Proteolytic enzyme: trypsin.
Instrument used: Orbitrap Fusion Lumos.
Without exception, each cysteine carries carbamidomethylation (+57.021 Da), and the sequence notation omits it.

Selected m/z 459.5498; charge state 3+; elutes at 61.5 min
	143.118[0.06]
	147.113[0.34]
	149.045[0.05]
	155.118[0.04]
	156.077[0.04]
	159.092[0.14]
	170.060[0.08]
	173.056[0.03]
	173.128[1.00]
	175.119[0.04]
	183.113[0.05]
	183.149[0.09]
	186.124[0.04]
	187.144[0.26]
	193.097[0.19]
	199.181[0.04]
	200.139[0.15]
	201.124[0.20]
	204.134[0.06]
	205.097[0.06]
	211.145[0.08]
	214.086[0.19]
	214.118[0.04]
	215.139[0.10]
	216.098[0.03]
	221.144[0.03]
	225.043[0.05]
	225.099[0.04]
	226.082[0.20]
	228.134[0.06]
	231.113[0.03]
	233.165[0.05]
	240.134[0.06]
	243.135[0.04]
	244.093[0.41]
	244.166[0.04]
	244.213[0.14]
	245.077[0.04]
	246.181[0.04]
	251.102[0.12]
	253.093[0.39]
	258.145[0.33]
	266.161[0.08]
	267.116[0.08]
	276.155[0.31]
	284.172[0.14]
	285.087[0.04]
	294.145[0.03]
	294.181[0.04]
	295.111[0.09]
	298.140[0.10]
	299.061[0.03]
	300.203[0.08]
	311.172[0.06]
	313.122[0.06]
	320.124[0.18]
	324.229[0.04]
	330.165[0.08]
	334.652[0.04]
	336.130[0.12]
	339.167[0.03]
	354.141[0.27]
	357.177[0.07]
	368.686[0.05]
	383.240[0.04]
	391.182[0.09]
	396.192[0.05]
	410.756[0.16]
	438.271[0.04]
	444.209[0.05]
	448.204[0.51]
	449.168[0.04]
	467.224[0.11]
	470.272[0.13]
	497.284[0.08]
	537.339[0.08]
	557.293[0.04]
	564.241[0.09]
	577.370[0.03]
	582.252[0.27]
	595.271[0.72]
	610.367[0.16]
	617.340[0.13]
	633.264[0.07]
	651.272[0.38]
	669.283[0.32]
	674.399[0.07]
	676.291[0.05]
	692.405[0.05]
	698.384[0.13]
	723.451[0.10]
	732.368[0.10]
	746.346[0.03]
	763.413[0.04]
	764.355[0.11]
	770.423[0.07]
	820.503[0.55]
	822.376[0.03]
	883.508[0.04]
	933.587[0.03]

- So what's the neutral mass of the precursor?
  By the relation M = (m/z − 1.00728) × 3, M is 1375.628 Da.

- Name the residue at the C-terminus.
  Lysine, symbol K.

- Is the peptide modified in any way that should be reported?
  Nope.

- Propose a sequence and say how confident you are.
  DHTLDSLFGDEK
Confidence: almost certain, 99%

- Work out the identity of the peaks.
  147.113 y1 +K | 276.155 y2 +E | 391.182 y3 +D | 448.204 y4 +G | 595.271 y5 +F | 298.140 y5^2 | 253.093 b2 +DH | 354.141 b3 +T | 467.224 b4 +L | 582.252 b5 +D | 669.283 b6 +S | 258.145 y2-18 | 336.130 b3-18 | 564.241 b5-18 | 651.272 b6-18 | 764.355 b7-18 | 225.099 a2 | 320.124 int. FGD | 330.165 int. TLD | 449.168 int. FGDE

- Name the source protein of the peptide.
  4-alpha-glucanotransferase (EHI_148560, C4LT26), residues 584 to 595.

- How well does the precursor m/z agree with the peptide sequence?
  A theoretical m/z of 459.5491 puts the error at +1.4 ppm.